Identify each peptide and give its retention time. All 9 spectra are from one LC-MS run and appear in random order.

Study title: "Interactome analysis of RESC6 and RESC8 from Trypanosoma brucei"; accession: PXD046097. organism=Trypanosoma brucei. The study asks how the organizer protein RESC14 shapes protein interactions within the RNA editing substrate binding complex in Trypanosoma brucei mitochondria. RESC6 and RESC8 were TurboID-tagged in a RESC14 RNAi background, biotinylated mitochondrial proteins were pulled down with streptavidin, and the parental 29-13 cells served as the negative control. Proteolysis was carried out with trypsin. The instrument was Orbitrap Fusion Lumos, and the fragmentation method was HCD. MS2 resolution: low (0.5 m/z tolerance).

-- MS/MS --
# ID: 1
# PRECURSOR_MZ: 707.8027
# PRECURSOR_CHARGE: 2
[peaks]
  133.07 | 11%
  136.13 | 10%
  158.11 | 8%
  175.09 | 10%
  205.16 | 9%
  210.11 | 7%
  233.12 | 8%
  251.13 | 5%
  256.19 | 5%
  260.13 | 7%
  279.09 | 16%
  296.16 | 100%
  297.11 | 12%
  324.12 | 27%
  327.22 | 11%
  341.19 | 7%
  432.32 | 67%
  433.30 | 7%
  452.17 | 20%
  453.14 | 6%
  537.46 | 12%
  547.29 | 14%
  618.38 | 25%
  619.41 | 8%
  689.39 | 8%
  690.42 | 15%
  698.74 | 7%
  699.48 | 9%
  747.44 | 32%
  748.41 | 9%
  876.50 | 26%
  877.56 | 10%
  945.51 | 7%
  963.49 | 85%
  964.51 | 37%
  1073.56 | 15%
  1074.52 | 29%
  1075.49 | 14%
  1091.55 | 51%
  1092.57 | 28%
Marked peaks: {"a1": 133.07, "immonium Y": 136.13, "y1-NH3": 158.11, "y1": 175.09, "a2": 296.16, "b2": 324.12, "y4": 432.32, "y4 isotope": 433.30, "b3": 452.17, "b3 isotope": 453.14, "y10-H2O²⁺": 537.46, "y5": 547.29, "y6": 618.38, "y6 isotope": 619.41, "parent-H2O²⁺": 698.74, "y7": 747.44, "y7 isotope": 748.41, "y8": 876.50, "y8 isotope": 877.56, "y9-H2O": 945.51, "y9": 963.49, "y9 isotope": 964.51, "y10-H2O": 1073.56, "y10-NH3": 1074.52, "y10-NH3 isotope": 1075.49, "y10": 1091.55, "y10 isotope": 1092.57}
Candidate peptides:
1) C(cam)YQSEEADGSLR (very strong, 99%)
RT: 25.9 min

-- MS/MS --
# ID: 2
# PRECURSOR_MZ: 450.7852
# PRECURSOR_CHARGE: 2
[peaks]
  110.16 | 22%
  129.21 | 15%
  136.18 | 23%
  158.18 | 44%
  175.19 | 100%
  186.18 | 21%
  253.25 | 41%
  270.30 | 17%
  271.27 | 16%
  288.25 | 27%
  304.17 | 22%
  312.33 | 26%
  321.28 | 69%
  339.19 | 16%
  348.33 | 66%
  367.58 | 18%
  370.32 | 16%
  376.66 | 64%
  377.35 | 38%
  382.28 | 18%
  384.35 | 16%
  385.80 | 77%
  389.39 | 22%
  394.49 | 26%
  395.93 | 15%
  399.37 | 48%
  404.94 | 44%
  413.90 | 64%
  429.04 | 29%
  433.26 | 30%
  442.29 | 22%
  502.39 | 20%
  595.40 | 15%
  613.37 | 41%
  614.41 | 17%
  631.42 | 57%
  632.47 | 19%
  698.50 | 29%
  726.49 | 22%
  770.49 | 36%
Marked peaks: {"y1-NH3": 158.18, "y1": 175.19, "b2-NH3": 253.25, "b2": 270.30, "y2": 288.25, "b3-NH3": 382.28, "y3": 389.39, "y6²⁺": 394.49, "b3": 399.37, "y4": 502.39, "b5-H2O": 595.40, "b5": 613.37, "y5": 631.42, "y5 isotope": 632.47, "a6": 698.50, "b6": 726.49}
Candidate peptides:
1) IREITLR (very strong, 99%)
RT: 31.1 min

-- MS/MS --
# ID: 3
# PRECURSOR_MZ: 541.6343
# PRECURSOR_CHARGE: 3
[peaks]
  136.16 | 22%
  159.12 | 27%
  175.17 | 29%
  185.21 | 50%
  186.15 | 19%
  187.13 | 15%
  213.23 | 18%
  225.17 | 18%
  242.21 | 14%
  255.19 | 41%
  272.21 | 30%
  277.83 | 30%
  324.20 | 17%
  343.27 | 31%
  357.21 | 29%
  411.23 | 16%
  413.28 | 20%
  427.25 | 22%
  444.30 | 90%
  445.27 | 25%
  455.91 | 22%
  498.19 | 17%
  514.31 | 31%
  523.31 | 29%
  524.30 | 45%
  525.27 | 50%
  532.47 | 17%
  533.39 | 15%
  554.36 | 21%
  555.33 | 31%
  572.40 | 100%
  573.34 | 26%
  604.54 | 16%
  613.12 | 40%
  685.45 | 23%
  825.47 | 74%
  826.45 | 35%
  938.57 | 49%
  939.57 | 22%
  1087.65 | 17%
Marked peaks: {"y1": 175.17, "a2": 185.21, "b2": 213.23, "y2-NH3": 255.19, "y2": 272.21, "y3": 343.27, "b8²⁺": 413.28, "y4-NH3": 427.25, "y4": 444.30, "y4 isotope": 445.27, "y5-H2O": 554.36, "y5-NH3": 555.33, "y5": 572.40, "y5 isotope": 573.34, "y11²⁺": 613.12, "y6": 685.45, "b8": 825.47, "b8 isotope": 826.45, "b9": 938.57, "b9 isotope": 939.57, "y10": 1087.65}
Candidate peptides:
1) LVSVHSSDILQTAPR (very strong, 99%)
RT: 40.9 min

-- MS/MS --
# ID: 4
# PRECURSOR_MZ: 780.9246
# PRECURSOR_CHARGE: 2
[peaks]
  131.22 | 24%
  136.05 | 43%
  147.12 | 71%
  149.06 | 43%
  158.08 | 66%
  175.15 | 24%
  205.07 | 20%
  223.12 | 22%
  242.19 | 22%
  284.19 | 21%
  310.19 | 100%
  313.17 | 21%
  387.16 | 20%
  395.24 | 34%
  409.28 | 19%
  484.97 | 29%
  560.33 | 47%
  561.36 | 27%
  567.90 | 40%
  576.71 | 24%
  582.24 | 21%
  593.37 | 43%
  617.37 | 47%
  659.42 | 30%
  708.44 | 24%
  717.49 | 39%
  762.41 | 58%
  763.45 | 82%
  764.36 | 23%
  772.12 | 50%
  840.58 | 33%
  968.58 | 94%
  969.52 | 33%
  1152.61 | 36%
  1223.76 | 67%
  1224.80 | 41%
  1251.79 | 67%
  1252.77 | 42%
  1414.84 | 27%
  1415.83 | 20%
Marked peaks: {"immonium Y": 136.05, "y1": 147.12, "b2": 242.19, "y2": 310.19, "b3": 313.17, "y3 or b4-NH3": 409.28, "b8²⁺": 484.97, "b5": 582.24, "y5": 593.37, "parent-H2O²⁺": 772.12, "b7": 840.58, "b8": 968.58, "b8 isotope": 969.52, "b10": 1152.61, "b11": 1251.79, "b11 isotope": 1252.77, "b12": 1414.84, "b12 isotope": 1415.83}
Candidate peptides:
1) LQALREEQPSVYK (very strong, 99%)
RT: 32.4 min

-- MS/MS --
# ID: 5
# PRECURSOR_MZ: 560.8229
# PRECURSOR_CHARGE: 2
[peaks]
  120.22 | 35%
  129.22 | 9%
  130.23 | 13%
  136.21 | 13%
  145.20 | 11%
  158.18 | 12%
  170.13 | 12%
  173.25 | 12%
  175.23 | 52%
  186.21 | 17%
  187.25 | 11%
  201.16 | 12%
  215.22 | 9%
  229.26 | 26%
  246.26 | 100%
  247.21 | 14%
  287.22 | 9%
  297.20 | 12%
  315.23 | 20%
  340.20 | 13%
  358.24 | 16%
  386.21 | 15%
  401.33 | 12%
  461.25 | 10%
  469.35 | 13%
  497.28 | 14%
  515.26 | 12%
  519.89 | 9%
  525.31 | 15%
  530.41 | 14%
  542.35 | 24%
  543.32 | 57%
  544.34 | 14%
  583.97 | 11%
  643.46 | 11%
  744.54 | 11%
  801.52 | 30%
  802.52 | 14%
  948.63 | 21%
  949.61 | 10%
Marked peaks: {"immonium F": 120.22, "a2": 145.20, "y1-NH3": 158.18, "b2": 173.25, "y1": 175.23, "y3": 401.33, "y9²⁺": 525.31, "y4": 530.41, "y5": 643.46, "y6": 744.54, "y7": 801.52, "y7 isotope": 802.52, "y8": 948.63, "y8 isotope": 949.61}
Candidate peptides:
1) ATFGTLELIR (very strong, 99%)
RT: 55.6 min

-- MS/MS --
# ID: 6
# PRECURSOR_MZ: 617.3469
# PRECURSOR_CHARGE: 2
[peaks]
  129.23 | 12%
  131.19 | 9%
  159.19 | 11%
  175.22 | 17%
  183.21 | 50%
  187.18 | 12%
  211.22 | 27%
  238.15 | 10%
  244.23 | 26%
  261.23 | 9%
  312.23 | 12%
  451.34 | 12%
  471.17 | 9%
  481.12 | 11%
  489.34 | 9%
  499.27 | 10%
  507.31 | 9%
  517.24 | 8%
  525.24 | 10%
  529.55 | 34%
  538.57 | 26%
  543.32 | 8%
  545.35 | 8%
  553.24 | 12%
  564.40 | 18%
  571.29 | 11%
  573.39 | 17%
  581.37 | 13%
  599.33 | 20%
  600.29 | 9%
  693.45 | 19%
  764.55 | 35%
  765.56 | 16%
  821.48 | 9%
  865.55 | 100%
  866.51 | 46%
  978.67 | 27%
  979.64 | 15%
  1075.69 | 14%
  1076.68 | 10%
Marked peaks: {"a2": 131.19, "b2": 159.19, "y1": 175.22, "b3-H2O": 238.15, "y3": 451.34, "y9-H2O²⁺": 529.55, "y9²⁺": 538.57, "y4": 564.40, "y5": 693.45, "y6": 764.55, "y6 isotope": 765.56, "y7": 865.55, "y7 isotope": 866.51, "y8": 978.67, "y8 isotope": 979.64, "y9": 1075.69, "y9 isotope": 1076.68}
Candidate peptides:
1) ASPLTAELYLR (very strong, 99%)
RT: 53.4 min

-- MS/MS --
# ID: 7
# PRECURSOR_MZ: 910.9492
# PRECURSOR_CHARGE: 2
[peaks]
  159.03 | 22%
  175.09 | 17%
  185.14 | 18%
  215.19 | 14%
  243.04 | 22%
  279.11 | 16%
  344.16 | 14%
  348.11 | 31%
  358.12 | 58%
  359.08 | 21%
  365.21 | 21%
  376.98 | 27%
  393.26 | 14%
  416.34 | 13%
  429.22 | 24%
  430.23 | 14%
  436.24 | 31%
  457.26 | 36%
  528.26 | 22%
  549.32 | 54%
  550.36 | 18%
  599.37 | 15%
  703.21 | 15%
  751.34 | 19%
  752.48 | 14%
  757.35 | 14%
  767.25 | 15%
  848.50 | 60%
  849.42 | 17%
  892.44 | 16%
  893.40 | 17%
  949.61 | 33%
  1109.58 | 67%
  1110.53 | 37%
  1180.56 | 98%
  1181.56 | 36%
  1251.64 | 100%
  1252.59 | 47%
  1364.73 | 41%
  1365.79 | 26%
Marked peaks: {"y1": 175.09, "a2": 215.19, "b2": 243.04, "b3": 358.12, "b3 isotope": 359.08, "y3": 393.26, "a4": 429.22, "b4": 457.26, "y5": 549.32, "y5 isotope": 550.36, "y7": 751.34, "y8": 848.50, "y8 isotope": 849.42, "y9": 949.61, "y10": 1109.58, "y10 isotope": 1110.53, "y11": 1180.56, "y11 isotope": 1181.56, "y12": 1251.64, "y12 isotope": 1252.59, "y13": 1364.73, "y13 isotope": 1365.79}
Candidate peptides:
1) IEDVLAAC(cam)TPSDGVFAR (very strong, 99%)
RT: 53.5 min

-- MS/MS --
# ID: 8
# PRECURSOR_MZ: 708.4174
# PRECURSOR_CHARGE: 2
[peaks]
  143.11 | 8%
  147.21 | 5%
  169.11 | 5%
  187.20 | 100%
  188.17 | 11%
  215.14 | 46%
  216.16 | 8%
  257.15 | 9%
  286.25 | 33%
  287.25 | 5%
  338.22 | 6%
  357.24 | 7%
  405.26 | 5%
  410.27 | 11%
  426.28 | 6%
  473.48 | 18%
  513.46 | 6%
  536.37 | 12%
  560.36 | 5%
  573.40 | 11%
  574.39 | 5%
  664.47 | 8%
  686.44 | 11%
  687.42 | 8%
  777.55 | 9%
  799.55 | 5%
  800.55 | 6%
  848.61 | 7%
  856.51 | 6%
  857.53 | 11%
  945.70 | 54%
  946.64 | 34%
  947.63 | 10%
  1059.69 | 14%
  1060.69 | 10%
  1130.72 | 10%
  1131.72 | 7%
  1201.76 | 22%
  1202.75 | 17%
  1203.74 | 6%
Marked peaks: {"y1": 147.21, "a2": 187.20, "b2": 215.14, "b3": 286.25, "b4": 357.24, "y8²⁺": 473.48, "y4": 536.37, "y5": 664.47, "y6": 777.55, "y7": 848.61, "y8": 945.70, "y8 isotope": 946.64, "y9": 1059.69, "y9 isotope": 1060.69, "y10": 1130.72, "y10 isotope": 1131.72, "y11": 1201.76, "y11 isotope": 1202.75}
Candidate peptides:
1) TIAANPALQYLLK (very strong, 99%)
RT: 59.4 min

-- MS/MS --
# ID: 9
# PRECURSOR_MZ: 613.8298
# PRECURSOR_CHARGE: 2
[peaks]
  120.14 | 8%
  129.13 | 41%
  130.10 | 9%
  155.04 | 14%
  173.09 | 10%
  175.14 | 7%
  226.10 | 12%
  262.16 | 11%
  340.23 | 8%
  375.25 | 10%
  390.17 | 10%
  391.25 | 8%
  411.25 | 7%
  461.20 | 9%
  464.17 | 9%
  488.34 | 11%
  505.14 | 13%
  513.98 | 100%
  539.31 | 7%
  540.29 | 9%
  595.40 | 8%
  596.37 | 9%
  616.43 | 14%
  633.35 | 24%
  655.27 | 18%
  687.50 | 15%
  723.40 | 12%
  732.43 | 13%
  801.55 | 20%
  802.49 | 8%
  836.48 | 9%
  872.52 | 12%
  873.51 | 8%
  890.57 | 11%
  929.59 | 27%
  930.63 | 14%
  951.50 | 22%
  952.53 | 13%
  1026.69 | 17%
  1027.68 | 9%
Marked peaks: {"a2": 173.09, "y1": 175.14, "y2": 262.16, "y3": 375.25, "y4": 488.34, "y10²⁺": 513.98, "b6": 540.29, "y5": 616.43, "y6": 687.50, "y7": 801.55, "y7 isotope": 802.49, "y8": 872.52, "y8 isotope": 873.51, "y9": 929.59, "y9 isotope": 930.63, "y10": 1026.69, "y10 isotope": 1027.68}
Candidate peptides:
1) EAPGANAQLLSR (very strong, 99%)
RT: 34.1 min